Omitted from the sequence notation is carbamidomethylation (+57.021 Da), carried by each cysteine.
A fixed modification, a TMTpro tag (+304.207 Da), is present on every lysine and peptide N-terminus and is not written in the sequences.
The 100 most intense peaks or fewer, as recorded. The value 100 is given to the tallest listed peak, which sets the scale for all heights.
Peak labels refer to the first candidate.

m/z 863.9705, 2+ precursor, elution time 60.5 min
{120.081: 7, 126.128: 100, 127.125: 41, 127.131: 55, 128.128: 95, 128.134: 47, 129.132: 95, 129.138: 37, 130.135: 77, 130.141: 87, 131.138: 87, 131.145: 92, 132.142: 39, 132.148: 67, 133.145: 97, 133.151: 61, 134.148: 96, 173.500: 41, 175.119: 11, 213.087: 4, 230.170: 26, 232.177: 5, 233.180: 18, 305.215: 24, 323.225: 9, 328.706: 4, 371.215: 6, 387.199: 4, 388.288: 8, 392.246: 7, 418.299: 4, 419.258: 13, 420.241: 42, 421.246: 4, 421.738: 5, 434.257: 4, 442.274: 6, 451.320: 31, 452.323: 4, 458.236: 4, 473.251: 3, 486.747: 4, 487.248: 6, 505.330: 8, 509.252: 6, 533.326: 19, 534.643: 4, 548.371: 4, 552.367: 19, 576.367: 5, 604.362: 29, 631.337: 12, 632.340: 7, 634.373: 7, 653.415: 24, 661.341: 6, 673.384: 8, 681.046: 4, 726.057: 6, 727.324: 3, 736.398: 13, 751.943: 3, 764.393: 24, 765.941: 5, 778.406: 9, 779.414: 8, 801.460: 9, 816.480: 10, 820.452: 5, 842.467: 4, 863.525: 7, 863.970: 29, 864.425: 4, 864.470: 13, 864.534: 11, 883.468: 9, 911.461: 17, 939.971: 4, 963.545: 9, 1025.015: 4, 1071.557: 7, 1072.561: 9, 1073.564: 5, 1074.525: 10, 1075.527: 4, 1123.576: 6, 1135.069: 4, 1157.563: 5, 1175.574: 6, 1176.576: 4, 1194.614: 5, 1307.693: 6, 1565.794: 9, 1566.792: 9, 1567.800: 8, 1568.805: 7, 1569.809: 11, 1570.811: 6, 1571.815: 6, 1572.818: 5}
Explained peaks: 451.320 y1, 552.367 y2, 653.415 y3, 816.480 y4, 963.545 y5, 1123.576 y6, 1194.614 y7, 1307.693 y8, 420.241 b1, 533.326 b2, 604.362 b3, 764.393 b4, 911.461 b5, 1074.525 b6, 1175.574 b7, 1157.563 b7-H2O, 392.246 a1, 505.330 a2, 576.367 a3, 736.398 a4, 883.468 a5, 863.970 parent²⁺, 120.081 Imm-F, 305.215 intact tag, 126.128 tag reporter, 127.125 tag reporter, 127.131 tag reporter, 128.128 tag reporter, 128.134 tag reporter, 129.132 tag reporter, 129.138 tag reporter, 130.135 tag reporter, 130.141 tag reporter, 131.138 tag reporter, 131.145 tag reporter, 132.142 tag reporter, 132.148 tag reporter, 133.145 tag reporter, 133.151 tag reporter, 134.148 tag reporter, 421.246 b1 M+1, 452.323 y1 M+1, 864.470 parent²⁺ M+1, 1075.527 b6 M+1, 1176.576 b7 M+1
Leading candidate: DLACFYTTK 99%
Molecular formula: C66[13C]14H125N13[15N]4O22S
Calculated monoisotopic mass: 1725.9257 Da
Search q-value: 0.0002
Measured neutral mass: 1725.926 Da

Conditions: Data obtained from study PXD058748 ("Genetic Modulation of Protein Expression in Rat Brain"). The sample was obtained from Rattus norvegicus. Sample conditions: material: whole brain. Peptides were generated by digestion with trypsin. MS instrument: Orbitrap Fusion | fragmentation: HCD.